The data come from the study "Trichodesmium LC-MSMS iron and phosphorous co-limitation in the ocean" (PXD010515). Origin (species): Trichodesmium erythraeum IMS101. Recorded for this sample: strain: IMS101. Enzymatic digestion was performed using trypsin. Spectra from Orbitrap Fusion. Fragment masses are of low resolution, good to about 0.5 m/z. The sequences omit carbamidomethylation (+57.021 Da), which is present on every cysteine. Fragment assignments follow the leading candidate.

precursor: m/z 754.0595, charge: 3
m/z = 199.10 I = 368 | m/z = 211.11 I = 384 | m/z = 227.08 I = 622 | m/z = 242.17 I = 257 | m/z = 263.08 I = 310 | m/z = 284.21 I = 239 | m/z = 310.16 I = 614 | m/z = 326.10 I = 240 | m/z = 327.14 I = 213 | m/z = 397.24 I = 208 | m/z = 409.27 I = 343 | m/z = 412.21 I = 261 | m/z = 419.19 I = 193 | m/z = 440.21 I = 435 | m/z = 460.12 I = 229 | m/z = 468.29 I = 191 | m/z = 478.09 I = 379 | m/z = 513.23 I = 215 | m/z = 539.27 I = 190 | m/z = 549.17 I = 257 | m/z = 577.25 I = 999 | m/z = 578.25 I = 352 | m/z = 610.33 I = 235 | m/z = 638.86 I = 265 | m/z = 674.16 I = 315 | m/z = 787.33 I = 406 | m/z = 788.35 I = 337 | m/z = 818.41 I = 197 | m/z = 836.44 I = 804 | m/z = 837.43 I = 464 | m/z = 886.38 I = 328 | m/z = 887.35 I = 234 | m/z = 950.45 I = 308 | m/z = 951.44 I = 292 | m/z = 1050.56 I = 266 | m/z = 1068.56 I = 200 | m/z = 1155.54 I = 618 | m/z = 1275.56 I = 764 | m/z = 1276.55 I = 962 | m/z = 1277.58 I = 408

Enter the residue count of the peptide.
21 residues.

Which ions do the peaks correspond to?
199.10: y3²⁺, 263.08: b2, 284.21: y2, 397.24: y3, 419.19: y8²⁺, 460.12: b4-H2O, 468.29: y4, 478.09: b4, 539.27: y5, 549.17: a5, 577.25: b5, 578.25: b5+i, 610.33: y6, 674.16: b6, 787.33: b7, 818.41: y8-H2O, 836.44: y8, 837.43: y8+i, 886.38: b8, 887.35: b8+i, 950.45: y9, 1275.56: y12

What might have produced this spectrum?
M[+15.9949]DSQVPLVVPEVNPEAAALHK, probability 99%